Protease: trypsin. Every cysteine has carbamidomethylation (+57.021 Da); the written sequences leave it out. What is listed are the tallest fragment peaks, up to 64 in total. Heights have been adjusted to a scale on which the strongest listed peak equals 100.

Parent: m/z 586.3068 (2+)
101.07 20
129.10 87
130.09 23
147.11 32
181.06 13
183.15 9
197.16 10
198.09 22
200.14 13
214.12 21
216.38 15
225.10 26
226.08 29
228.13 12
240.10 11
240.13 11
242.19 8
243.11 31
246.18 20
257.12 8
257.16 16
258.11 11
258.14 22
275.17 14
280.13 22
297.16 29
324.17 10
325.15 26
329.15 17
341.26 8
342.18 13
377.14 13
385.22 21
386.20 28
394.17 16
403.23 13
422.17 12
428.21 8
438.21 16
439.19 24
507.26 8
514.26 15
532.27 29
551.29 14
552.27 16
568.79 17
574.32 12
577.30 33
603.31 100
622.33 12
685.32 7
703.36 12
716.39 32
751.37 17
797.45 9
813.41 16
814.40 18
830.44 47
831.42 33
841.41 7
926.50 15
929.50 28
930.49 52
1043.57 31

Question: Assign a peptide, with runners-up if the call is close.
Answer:
#1 QNVNIAEQQK | 0.99

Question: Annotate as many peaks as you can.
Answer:
101.07: a1
129.10: y1-H2O
130.09: y1-NH3
147.11: y1
200.14: int(NI-CO)
214.12: int(NV)
225.10: b2-H2O
226.08: b2-NH3
228.13: int(NI)
240.10: int(EQ-H2O)
243.11: b2
257.12: int(QQ)
257.16: y2-H2O
258.11: int(EQ)
258.14: y2-NH3
275.17: y2
324.17: b3-H2O
325.15: b3-NH3
329.15: int(AEQ)
342.18: b3
385.22: y3-H2O
386.20: y3-NH3
403.23: y3
428.21: int(NIAE)
438.21: b4-H2O
439.19: b4-NH3
514.26: y4-H2O
532.27: y4
551.29: b5-H2O
552.27: b5-NH3
577.30: precursor-H2O^2+
603.31: y5
622.33: b6-H2O
716.39: y6
751.37: b7-H2O
813.41: y7-NH3
830.44: y7
929.50: y8

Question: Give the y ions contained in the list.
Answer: y1, y2, y3, y4, y5, y6, y7 and y8.

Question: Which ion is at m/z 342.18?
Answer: The signal at m/z 342.18 corresponds to b3, namely the first 3 residues (QNV), charge 1+.

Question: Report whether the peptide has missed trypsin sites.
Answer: No, none.

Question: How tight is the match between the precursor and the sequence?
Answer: Calculated m/z: 586.3069; error: -0.2 ppm.